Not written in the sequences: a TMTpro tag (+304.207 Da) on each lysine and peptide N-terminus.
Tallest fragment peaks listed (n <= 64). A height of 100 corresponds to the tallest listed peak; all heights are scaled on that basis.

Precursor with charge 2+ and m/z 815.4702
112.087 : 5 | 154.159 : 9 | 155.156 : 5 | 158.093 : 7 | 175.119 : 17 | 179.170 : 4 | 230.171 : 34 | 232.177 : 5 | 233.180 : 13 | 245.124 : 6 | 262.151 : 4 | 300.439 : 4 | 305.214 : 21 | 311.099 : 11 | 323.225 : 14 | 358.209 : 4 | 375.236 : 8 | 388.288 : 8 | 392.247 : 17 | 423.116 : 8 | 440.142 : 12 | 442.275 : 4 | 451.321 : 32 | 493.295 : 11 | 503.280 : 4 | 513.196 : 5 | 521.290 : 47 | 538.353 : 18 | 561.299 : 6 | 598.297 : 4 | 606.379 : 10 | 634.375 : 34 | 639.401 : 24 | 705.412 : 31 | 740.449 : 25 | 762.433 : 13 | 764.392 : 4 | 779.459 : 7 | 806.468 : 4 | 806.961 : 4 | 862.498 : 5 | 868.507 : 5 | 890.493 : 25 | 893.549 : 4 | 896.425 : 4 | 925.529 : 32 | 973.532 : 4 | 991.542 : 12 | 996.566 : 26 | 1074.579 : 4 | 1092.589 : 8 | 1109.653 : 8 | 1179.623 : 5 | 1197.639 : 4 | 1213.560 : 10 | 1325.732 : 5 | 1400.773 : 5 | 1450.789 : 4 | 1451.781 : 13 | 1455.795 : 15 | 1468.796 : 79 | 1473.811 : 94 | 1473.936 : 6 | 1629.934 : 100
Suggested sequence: SEIAGQTTSK - near certain
PTMs: only the fixed ones; Cleavages seen: 9 of 9; Source protein: Short/branched chain specific acyl-CoA dehydrogenase, mitochondrial (ACADSB, P45954); Protein's organism: Homo sapiens; Precursor neutral mass: 1628.926 Da; Residues the ladder does not order: none
Peak labels: y1 451.321 | y2 538.353 | y3 639.401 | y4 740.449 | y5 868.507 | y6 925.529 | y7 996.566 | y8 1109.653 | b1 392.247 | b2 521.290 | b3 634.375 | b4 705.412 | b5 762.433 | b6 890.493 | b7 991.542 | b8 1092.589 | b9 1179.623 | b2-H2O 503.280 | b7-H2O 973.532 | b8-H2O 1074.579 | a2 493.295 | a3 606.379 | a6 862.498 | p-H2O^2 806.468 | p-NH3^2 806.961 | p 1629.934 | intact tag 305.214

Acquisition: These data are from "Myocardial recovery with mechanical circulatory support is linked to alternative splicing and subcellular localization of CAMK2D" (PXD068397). The biological source of the sample is Homo sapiens. The protein sample was treated with trypsin for digestion. Spectra from Q Exactive HF-X. These are deconvoluted peaks, so an ion of higher charge, the precursor included, can appear at its 1+ m/z.